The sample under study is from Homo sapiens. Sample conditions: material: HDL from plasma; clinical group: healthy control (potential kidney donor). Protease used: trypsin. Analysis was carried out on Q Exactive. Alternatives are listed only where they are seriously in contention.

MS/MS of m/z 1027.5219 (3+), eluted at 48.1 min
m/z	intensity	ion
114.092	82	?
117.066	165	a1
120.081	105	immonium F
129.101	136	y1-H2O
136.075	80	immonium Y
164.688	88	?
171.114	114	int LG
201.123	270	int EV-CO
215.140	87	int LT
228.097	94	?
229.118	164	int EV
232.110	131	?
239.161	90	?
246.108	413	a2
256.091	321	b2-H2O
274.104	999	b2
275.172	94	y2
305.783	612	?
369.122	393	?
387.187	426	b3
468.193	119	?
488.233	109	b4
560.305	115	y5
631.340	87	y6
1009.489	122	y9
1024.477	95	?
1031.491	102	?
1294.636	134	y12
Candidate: (cam)-SELTQQLNALFQDKLGEVNTYAGDLQK
Certainty: 0.35
Neutral mass: 3079.544 Da